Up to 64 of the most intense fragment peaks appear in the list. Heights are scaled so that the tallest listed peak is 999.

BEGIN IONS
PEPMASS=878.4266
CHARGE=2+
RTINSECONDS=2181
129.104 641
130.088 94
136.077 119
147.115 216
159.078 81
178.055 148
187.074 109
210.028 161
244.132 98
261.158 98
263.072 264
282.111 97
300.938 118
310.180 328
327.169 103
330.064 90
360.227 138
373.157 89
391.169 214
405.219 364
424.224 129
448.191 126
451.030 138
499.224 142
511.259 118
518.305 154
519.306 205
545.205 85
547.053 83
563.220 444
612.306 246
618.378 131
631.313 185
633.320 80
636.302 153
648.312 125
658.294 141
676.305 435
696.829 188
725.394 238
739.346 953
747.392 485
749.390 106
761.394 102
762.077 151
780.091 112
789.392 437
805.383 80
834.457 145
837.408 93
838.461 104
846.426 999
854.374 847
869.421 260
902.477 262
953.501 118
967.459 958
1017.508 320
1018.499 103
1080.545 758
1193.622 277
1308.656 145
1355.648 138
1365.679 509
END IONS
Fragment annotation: [(147.115, "y1"), (310.180, "y2"), (424.224, "y3"), (511.259, "y4"), (739.346, "y7"), (854.374, "y8"), (967.459, "y9"), (1080.545, "y10"), (1193.622, "y11"), (1308.656, "y12"), (1365.679, "y13"), (747.392, "y14 2+"), (263.072, "b2"), (391.169, "b3"), (448.191, "b4"), (563.220, "b5"), (676.305, "b6"), (789.392, "b7"), (902.477, "b8"), (1017.508, "b9"), (129.104, "y1-H2O"), (130.088, "y1-NH3"), (327.169, "b3-CH4SO"), (373.157, "b3-H2O"), (499.224, "b5-CH4SO"), (545.205, "b5-H2O"), (612.306, "b6-CH4SO"), (658.294, "b6-H2O"), (725.394, "b7-CH4SO"), (953.501, "b9-CH4SO"), (648.312, "a6"), (761.394, "a7"), (846.426, "prec-CH4SO 2+"), (869.421, "prec-H2O 2+"), (244.132, "internal-DK"), (136.077, "imm Y")]
Match: M[+15.9949]DKGDIIIDGGNSNYK 99%
Mods: oxidation on M1 | Chemical formula: C73H118N20O28S | Cleavages seen: 12 of 15 | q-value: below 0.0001 | Protein match: Decarboxylating 6-phosphogluconate dehydrogenase (gnd, A0AB35G114) | Protein positions: 86-101 | Organism: Leuconostoc gelidum | Neutral mass: 1754.839 Da

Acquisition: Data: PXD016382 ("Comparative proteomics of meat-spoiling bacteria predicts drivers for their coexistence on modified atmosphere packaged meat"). Sample conditions: material: bacterial cells; medium: meat simulation medium; time: exponential growth phase. The protease used was trypsin. Mass spectrometer Q Exactive HF-X, fragmentation HCD.